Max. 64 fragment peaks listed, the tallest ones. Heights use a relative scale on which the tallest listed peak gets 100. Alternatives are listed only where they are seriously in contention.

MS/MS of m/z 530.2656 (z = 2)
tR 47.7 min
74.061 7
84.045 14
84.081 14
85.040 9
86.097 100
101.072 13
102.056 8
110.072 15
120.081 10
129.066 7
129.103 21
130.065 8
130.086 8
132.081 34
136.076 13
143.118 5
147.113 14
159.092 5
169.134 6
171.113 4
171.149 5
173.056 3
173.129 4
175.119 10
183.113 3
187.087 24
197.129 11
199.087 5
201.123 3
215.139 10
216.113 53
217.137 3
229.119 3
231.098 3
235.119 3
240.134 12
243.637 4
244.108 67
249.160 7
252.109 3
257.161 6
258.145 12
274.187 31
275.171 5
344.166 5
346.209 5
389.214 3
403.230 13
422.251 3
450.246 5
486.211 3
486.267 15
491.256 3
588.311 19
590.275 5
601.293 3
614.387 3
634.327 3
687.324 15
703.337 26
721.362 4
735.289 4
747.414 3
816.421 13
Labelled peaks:
| m/z | ion |
|---|---|
| 84.045 | imm. Q-NH3 |
| 84.081 | imm. K-NH3 |
| 86.097 | imm. L/I |
| 101.072 | imm. Q |
| 129.066 | int(GA) |
| 129.103 | y1-H2O+ |
| 130.086 | y1-NH3+ |
| 147.113 | y1+ |
| 159.092 | imm. W |
| 173.056 | int(DG) |
| 201.123 | int(LD-CO) |
| 216.113 | a2+ |
| 229.119 | int(LD) |
| 244.108 | b2+ |
| 257.161 | y2-H2O+ |
| 258.145 | y2-NH3+ |
| 275.171 | y2+ |
| 346.209 | y3+ |
| 403.230 | y4+ |
| 588.311 | y6+ |
| 703.337 | y7+ |
| 816.421 | y8+ |
First choice: GWLDGQGAQK
Match probability: 99%
Modifications: none
Molecular formula: C46H70N14O15
Intensity explained: 56%
Protein match: Desmoplakin a (LOC127373778, A0A8C4HWH1)
Position in protein: 2602-2611
Stretches of unproven order: G1-W2, G5-Q6
Apparently also in the isolation window: VVNHPSLLQDPDVR, 3+, precursor 530.29. Ions: y1+ 175.119, y2+ 274.187, y3+ 389.214, b4+ 450.246, y4+ 486.267, y5+ 601.293, b6+ 634.327, b7+ 747.414

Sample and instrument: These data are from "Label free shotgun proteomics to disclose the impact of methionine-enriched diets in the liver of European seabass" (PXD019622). Species of origin: Dicentrarchus labrax. Conditions of this sample: material: liver; time: 85 days of feeding. Digestion protease: trypsin. Mass spectrometer: Q Exactive.